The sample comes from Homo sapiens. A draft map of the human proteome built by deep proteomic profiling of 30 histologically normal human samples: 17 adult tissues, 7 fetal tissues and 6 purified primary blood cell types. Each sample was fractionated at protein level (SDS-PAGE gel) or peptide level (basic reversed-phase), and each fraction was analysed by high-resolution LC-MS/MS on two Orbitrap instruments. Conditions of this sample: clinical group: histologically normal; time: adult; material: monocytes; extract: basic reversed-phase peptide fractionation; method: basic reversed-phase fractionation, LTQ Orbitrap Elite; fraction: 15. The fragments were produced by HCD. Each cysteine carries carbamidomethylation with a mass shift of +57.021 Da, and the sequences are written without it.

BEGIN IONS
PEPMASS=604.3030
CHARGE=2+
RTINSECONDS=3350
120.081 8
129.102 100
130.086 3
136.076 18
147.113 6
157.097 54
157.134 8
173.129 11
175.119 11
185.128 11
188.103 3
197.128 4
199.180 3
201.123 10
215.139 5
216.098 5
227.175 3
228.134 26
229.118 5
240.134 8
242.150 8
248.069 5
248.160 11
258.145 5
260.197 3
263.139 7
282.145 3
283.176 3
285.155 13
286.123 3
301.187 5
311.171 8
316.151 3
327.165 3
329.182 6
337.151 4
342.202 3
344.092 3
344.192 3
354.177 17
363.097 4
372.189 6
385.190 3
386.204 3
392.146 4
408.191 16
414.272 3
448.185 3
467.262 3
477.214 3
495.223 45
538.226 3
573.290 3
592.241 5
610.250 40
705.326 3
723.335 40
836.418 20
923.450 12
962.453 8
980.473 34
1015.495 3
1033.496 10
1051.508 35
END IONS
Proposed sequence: (+43.01)-IAGSLLDSCTK
P(correct): 99%
PTMs: carbamylation on the N-terminus | Elemental formula: C49H86N14O19S | Share of listed intensity explained: 81% | Bond coverage: 10 of 10 | Source protein: T-complex protein 1 subunit delta (CCT4, P50991) | Protein positions: 112-122 | Species: Homo sapiens | Measured neutral mass: 1206.591 Da | Residues the ladder does not order: none
Fragment annotation:
mz,ion
129.102,a1+
130.086,y1-NH3+
147.113,y1+
157.097,b1+
173.129,internal SL-CO
199.180,internal LL-CO
201.123,internal SL
216.098,internal AGS
227.175,internal LL
228.134,b2+
229.118,internal LD
240.134,internal GSL-H2O
248.069,internal SC
248.160,y2+
258.145,internal GSL
285.155,b3+
316.151,internal LDS
329.182,internal AGSL
342.202,internal LLD
344.192,a4+
354.177,b4-H2O+
363.097,internal DSC
372.189,b4+
408.191,y3+
467.262,b5-H2O+
477.214,y4-H2O+
495.223,y4+
592.241,y5-H2O+
610.250,y5+
705.326,y6-H2O+
723.335,y6+
836.418,y7+
923.450,y8+
962.453,y9-H2O+
980.473,y9+
1033.496,y10-H2O+
1051.508,y10+